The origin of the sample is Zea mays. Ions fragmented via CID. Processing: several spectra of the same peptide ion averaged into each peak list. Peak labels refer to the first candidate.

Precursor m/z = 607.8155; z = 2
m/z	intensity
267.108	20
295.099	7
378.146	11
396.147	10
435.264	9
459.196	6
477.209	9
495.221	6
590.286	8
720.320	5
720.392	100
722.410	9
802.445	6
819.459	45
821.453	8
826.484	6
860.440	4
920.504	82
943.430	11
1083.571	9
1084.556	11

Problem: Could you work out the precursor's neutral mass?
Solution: 1213.616 Da; that is (m/z − 1.00728) times 2.

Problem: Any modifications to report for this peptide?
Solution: None.

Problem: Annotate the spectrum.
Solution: 435.264: y3, 720.392: y6, 819.459: y7, 920.504: y8, 1083.571: y9, 396.147: b3, 495.221: b4, 802.445: y7-NH3, 378.146: b3-H2O, 477.209: b4-H2O, 590.286: b5-H2O, 267.108: a2, 1084.556: y9 isotope

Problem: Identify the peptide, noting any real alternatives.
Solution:
1. MYTVLGDIFR: 0.99

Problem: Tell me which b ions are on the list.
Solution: b3 and b4.

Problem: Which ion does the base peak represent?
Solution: The ion observed at m/z 720.392 is y6. It represents the last 6 residues (LGDIFR), charge 1+.

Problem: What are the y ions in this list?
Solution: y3, y6, y7, y8 and y9.